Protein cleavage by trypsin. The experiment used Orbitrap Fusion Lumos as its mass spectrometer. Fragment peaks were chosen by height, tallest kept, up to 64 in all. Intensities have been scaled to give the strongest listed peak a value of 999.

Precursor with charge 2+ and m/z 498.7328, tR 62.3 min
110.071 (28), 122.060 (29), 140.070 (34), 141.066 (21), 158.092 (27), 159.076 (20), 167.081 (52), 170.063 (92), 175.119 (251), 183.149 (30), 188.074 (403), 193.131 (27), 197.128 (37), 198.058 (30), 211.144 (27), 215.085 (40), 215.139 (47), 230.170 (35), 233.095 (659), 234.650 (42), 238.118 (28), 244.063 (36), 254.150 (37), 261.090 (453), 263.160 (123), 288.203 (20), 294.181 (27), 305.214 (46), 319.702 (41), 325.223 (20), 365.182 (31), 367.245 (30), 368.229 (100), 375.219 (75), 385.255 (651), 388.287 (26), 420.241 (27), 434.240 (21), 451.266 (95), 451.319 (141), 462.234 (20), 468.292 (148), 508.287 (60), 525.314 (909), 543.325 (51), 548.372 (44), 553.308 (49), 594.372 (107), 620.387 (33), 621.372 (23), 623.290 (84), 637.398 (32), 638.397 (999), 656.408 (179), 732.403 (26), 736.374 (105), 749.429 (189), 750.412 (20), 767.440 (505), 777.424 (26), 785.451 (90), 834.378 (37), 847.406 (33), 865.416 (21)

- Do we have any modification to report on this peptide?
  Yes (acetylation on the N-terminus, oxidation on M1 and phosphorylation on T6).

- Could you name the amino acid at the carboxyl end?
  R (arginine).

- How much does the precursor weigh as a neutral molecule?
  995.451 Da, where the mass equals 2 times (m/z − 1.00728).

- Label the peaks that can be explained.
  175.12	y1+
288.20	y2+
623.29	y5+
736.37	y6+
261.09	b2+
158.09	y1-NH3+
525.31	y5-H3PO4+
263.16	y5-H3PO4++
638.40	y6-H3PO4+
319.70	y6-H3PO4++
233.10	a2+
183.15	LP-CO internal
211.14	LP internal

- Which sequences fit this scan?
  #1 (ac)-M(ox)ALPGT(ph)LR, 0.85
#2 (ac)-M(ox)ALGPT(ph)LR, 0.15
The order of two neighbouring residues is in doubt.